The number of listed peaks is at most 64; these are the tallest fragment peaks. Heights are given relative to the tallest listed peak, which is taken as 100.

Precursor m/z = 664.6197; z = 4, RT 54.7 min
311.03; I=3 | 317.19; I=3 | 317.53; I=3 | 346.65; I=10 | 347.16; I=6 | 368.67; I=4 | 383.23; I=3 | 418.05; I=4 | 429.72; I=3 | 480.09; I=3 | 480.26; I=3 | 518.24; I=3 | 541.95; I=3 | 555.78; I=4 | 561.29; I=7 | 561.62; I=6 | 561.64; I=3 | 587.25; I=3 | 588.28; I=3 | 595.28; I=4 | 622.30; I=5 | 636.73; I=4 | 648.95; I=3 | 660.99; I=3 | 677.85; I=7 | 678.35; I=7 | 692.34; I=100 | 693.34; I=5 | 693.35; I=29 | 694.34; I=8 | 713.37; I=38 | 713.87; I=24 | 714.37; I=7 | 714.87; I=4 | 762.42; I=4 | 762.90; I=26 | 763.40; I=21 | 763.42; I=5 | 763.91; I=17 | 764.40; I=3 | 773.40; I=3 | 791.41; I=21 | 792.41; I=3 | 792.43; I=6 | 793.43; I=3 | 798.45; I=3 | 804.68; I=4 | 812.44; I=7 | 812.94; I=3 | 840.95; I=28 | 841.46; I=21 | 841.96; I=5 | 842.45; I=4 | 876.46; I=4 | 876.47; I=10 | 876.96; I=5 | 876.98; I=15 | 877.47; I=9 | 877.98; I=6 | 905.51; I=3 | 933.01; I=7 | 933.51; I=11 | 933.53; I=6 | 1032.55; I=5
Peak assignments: y(3) (317.19), y(6)^2 (346.65), y(4) (480.26), y(5) (595.28), y(6) (692.34), y(6) isotope (693.34), b(13)^2 (713.87), b(14)^2 (762.90), y(7) (791.41), y(7) isotope (792.41), b(16)^2 (840.95), b(17)^2 (876.98), b(18)^2 (933.51), y(10) (1032.55)
Ranking: {"IAEVYHGRLAMLAVVGALVPDYLGK": "99%"}
PTMs: none | Chemical formula: C123H199N31O32S | Calculated monoisotopic mass: 2654.4618 Da | Explained intensity: 44% | Bonds covered: 10 of 24 | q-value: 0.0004 | Precursor neutral mass: 2654.450 Da

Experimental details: The biological source of the sample is Euglena gracilis. Digested with trypsin. MS2 resolution: low (0.5 m/z tolerance).